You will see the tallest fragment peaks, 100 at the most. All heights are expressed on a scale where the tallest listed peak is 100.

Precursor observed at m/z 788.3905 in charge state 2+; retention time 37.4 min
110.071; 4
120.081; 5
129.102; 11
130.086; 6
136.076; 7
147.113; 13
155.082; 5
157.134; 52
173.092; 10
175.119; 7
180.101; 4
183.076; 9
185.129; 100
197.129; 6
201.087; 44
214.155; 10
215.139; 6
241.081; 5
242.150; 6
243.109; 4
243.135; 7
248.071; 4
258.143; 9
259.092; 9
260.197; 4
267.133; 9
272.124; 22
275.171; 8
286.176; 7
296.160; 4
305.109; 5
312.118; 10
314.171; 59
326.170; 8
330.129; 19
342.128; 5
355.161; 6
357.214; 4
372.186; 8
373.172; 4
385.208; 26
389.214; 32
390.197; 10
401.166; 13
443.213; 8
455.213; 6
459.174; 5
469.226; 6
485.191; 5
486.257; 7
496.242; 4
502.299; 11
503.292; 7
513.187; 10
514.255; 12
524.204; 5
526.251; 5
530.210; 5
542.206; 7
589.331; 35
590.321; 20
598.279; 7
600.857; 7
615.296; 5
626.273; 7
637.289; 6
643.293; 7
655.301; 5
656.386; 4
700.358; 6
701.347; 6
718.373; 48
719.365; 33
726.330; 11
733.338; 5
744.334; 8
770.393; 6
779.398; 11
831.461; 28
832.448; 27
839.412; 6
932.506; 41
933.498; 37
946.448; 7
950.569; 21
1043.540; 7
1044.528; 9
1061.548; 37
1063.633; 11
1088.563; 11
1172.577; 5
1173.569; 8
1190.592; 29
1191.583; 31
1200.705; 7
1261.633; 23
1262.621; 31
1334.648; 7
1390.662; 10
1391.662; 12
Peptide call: LAEAEETIESLN[+0.9840]QK
Probability: 0.30
Other possibilities: LAEAEETIESLNQ[+0.9840]K [0.25]; LAEAEETIESLNQK as its M+1 isotope [0.20]
Marked peaks for the first candidate: [(185.129, "b2"), (314.171, "b3"), (157.134, "a2"), (201.087, "int(AE)"), (933.498, "y8"), (719.365, "y6"), (1262.621, "y11"), (1191.583, "y10"), (832.448, "y7"), (385.208, "b4"), (272.124, "int(AEA)"), (590.321, "y5"), (330.129, "int(EAE)"), (401.166, "int(AEAE)"), (147.113, "y1"), (1391.662, "y12"), (514.255, "b5"), (726.330, "b7-H2O"), (779.398, "precursor-H2O^2"), (129.102, "y1-H2O"), (390.197, "y3"), (173.092, "int(AE-CO)"), (312.118, "int(EAE-H2O)"), (258.143, "y2-NH3"), (1044.528, "y9-H2O"), (259.092, "int(EE)"), (183.076, "int(AE-H2O)"), (275.171, "y2"), (744.334, "b7"), (1173.569, "y10-H2O"), (503.292, "y4"), (643.293, "b6"), (486.257, "y4-NH3"), (286.176, "a3"), (243.135, "int(IE)"), (130.086, "y1-NH3"), (197.129, "int(TI-H2O)"), (215.139, "int(TI)"), (701.347, "y6-H2O"), (839.412, "b8-H2O"), (459.174, "int(EAEE)"), (241.081, "int(EE-H2O)"), (373.172, "y3-NH3"), (496.242, "b5-H2O"), (357.214, "a4"), (296.160, "b3-H2O")]

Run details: The sample analysed here came from Psylliodes chrysocephalus. Experimental condition: material: whole body, adult females (pool of 4). Digestion was done with trypsin. Data were collected with HCD fragmentation on Q Exactive.